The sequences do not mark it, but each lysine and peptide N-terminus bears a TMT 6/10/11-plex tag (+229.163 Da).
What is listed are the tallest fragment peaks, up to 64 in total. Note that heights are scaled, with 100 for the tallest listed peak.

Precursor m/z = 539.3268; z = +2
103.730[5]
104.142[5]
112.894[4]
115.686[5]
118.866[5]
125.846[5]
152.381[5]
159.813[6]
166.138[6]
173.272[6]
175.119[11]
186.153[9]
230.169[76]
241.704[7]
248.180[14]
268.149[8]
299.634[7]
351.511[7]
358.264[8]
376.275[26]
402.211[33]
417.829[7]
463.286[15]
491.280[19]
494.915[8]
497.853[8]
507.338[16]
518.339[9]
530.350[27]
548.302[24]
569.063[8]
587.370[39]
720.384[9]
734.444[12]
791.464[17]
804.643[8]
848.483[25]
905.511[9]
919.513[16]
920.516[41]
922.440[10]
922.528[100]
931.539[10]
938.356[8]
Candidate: GGFGPGK
Assignment confidence: 0.99
Modified residues: only the fixed ones
Chemical formula: C44[13C]8H82N10[15N]2O12
Cleavages seen: 5 of 6
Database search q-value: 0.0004
Order not fixed by the main ion series: P5-G6
Assignments: 230.169 is cleaved tag; 358.264 is y1-H2O; 376.275 is y1; 463.286 is a3; 491.280 is b3; 530.350 is y3; 548.302 is b4; 587.370 is y4; 734.444 is y5; 791.464 is y6

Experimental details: The specimen is from Canis lupus familiaris. Sample details: strain: MDCK-II. Proteolysis: trypsin. MS used: Orbitrap Fusion Lumos.